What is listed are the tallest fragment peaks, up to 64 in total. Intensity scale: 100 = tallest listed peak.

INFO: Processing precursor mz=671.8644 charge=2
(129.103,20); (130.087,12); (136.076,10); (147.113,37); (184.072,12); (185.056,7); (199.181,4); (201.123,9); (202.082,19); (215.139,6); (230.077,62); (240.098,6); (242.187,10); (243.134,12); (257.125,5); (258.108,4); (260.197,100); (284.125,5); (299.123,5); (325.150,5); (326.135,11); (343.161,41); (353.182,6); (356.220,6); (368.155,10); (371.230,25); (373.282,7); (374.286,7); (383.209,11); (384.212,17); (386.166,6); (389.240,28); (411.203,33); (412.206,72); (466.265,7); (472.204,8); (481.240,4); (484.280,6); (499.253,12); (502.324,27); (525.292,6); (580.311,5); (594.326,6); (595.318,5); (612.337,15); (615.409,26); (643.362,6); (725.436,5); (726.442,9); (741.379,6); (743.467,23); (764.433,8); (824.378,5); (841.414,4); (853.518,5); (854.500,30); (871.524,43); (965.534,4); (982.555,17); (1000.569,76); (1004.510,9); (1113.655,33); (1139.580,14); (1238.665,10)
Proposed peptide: NDLEQQLIELK
Posterior probability: 99%
Formula: C58H99N15O21
Monoisotopic mass: 1341.7140 Da
Bonds covered: 9 of 10
Precursor neutral mass: 1341.714 Da
Order taken from the database: N1-D2
Fragment matches:
147.113: y1
260.197: y2
389.240: y3
502.324: y4
615.409: y5
743.467: y6
871.524: y7
1000.569: y8
1113.655: y9
230.077: b2
343.161: b3
472.204: b4
129.103: y1-H2O
130.087: y1-NH3
242.187: y2-H2O
371.230: y3-H2O
726.442: y6-NH3
853.518: y7-H2O
854.500: y7-NH3
982.555: y8-H2O
325.150: b3-H2O
326.135: b3-NH3
824.378: b7-NH3
202.082: a2
215.139: int LE-CO
240.098: int EQ-H2O
243.134: int LE
257.125: int QQ
258.108: int EQ
356.220: int LIE
368.155: int EQQ-H2O
386.166: int EQQ
484.280: int QLIE
499.253: int LEQQ

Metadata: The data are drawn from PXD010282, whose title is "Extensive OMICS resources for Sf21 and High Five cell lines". Species in the dataset: Spodoptera frugiperda and Trichoplusia ni. Proteins were cut into peptides with trypsin. Multiply charged fragments may be listed at their singly charged m/z, since the data were charge-deconvoluted.